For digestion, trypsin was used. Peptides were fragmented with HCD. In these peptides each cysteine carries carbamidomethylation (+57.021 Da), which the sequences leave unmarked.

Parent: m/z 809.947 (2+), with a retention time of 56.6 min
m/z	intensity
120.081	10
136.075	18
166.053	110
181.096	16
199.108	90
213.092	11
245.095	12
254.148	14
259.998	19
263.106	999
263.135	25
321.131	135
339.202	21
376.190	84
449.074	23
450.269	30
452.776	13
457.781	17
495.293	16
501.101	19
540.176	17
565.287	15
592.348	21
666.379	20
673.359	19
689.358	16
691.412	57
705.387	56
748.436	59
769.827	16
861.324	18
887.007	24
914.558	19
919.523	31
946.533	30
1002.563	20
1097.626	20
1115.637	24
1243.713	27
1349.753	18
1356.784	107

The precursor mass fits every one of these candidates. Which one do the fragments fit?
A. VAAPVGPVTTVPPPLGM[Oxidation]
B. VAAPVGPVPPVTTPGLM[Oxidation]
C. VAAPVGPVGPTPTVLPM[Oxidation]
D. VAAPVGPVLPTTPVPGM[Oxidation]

C
Matched b and y ions stand at 5 for A, 5 for B, 12 for C and 5 for D.

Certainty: near certain
Identified fragments: 263.106 is y2, 166.053 is y1, 1356.784 is b15, 199.108 is y2-CH4SO, 376.190 is y3, 748.436 is b9, 691.412 is b8, 946.533 is b11, 450.269 is internal PVGPV, 1243.713 is b14, 592.348 is b7, 339.202 is b4, 673.359 is y6, 495.293 is b6, 254.148 is internal PVG, 245.095 is y2-H2O